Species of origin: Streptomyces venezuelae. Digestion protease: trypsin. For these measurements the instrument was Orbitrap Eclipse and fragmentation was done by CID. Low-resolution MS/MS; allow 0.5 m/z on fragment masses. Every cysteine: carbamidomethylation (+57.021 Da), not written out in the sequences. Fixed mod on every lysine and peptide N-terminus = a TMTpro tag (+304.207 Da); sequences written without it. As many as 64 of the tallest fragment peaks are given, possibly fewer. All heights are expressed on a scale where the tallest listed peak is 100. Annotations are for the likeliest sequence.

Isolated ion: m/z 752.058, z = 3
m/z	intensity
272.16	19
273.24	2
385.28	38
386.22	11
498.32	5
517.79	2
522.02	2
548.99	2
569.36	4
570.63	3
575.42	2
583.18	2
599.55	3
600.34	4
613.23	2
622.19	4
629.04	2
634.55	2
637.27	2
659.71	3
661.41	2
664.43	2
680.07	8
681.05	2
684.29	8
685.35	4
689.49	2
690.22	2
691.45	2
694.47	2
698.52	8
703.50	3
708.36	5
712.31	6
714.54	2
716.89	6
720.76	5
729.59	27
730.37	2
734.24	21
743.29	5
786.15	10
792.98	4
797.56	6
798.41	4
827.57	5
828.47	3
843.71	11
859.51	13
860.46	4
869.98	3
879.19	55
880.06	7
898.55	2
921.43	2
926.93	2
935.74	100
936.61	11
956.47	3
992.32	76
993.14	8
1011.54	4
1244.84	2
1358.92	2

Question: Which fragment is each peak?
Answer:
272.16	y2 +PR
385.28	y3 +L
498.32	y4 +L
569.36	y5 +A
684.29	y6 +D
797.56	y7 +L
1011.54	y9 +DV
698.52	y13^2
859.51	b4
956.47	b5 +P
680.07	b9^2
729.59	b10^2 +V
786.15	b11^2 +L
843.71	b12^2 +D
879.19	b13^2 +A
935.74	b14^2 +L
992.32	b15^2 +L
712.31	b3-H2O
869.98	b13-H2O^2
386.22	y3 M+1
685.35	y6 M+1
860.46	b4 M+1

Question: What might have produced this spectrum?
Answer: YDFEPSAEDVLDALLPR, confident, 99%

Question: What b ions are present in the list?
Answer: b4, b5, b9, b10, b11, b12, b13, b14 and b15.

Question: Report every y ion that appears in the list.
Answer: y2, y3, y4, y5, y6, y7, y9 and y13.

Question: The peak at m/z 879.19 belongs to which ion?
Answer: Peak m/z 879.19 -> b13^2: the first 13 residues (YDFEPSAEDVLDA), charge 2+.

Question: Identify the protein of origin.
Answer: ATP synthase gamma chain (atpG, A0A5P2BMB3), residues 216 to 232.